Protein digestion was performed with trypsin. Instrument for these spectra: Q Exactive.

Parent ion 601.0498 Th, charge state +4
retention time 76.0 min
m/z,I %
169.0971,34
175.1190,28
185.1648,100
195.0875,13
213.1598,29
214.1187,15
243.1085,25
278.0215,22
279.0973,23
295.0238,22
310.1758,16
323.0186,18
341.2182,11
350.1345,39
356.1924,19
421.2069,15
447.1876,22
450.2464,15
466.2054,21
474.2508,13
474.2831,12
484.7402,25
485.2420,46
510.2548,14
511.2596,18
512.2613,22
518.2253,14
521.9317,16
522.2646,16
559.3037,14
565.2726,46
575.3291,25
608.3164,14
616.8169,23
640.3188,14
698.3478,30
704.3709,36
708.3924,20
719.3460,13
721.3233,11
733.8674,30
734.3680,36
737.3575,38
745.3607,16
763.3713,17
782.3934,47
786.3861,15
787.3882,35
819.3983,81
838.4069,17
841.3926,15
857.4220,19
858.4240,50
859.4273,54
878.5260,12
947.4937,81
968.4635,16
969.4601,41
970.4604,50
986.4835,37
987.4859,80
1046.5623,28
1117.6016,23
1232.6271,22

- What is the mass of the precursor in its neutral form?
  From (m/z − 1.00728) × 4 we get 2400.170 Da.

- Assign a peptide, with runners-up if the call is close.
  VNVHGTETPAYDAVKDETWLR
Estimated probability: 0.99
Runners-up: -

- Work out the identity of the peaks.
  175.1190 [y1]; 474.2831 [y3]; 575.3291 [y4]; 704.3709 [y5]; 819.3983 [y6]; 947.4937 [y7]; 474.2508 [y7^2]; 1046.5623 [y8]; 1117.6016 [y9]; 559.3037 [y9^2]; 1232.6271 [y10]; 616.8169 [y10^2]; 698.3478 [y11^2]; 733.8674 [y12^2]; 782.3934 [y13^2]; 521.9317 [y13^3]; 214.1187 [b2]; 450.2464 [b4]; 608.3164 [b6]; 737.3575 [b7]; 838.4069 [b8]; 719.3460 [b7-H2O]; 350.1345 [AYD internal]; 447.1876 [PAYD internal]; 518.2253 [PAYDA internal]; 522.2646 [y13^3 isotope]; 734.3680 [y12^2 isotope]

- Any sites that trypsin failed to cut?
  Cleavage did not occur after K15; the total is 1.

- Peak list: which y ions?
  y1, y3, y4, y5, y6, y7, y8, y9, y10, y11, y12 and y13.

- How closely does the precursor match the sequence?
  Using the theoretical m/z of 601.0500, one obtains an error of -0.4 ppm.

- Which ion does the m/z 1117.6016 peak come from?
  The peak at m/z 1117.6016 is y9: the last 9 residues (AVKDETWLR), charge 1+.